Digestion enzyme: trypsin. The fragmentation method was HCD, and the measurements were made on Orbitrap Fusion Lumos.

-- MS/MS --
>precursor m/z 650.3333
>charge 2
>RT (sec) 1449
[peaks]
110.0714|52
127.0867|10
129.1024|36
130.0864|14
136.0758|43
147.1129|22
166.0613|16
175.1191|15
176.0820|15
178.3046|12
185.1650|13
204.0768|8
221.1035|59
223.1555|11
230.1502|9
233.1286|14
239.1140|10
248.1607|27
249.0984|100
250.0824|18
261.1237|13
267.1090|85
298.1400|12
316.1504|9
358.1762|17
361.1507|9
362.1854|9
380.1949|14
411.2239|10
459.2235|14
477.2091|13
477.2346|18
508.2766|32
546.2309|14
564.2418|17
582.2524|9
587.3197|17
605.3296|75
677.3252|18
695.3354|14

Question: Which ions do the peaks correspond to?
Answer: [(147.11, "y1 +K"), (248.16, "y2 +T"), (411.22, "y3 +Y"), (508.28, "y4 +P"), (605.33, "y5 +P"), (267.11, "b2 +EH"), (380.19, "b3 +I"), (582.25, "b5 +DS"), (695.34, "b6 +L"), (129.10, "y1-H2O"), (130.09, "y1-NH3"), (230.15, "y2-H2O"), (587.32, "y5-H2O"), (249.10, "b2-H2O"), (362.19, "b3-H2O"), (477.21, "b4-H2O"), (564.24, "b5-H2O"), (677.33, "b6-H2O"), (239.11, "a2"), (233.13, "internal PY-CO"), (261.12, "internal PY"), (298.14, "internal IDS-H2O"), (316.15, "internal IDS"), (358.18, "internal PPY"), (459.22, "internal PPYT"), (110.07, "imm(H)"), (136.08, "imm(Y)")]

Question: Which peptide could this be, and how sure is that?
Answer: EHIDSLPPYTK
Chance of being right: 0.99

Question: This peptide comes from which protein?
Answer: Cryptocyanin (O3P69_003805, A0AAW0UDB6), residues 418 to 428 (not unique: other genes encoding it, 7).

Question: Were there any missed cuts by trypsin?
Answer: No.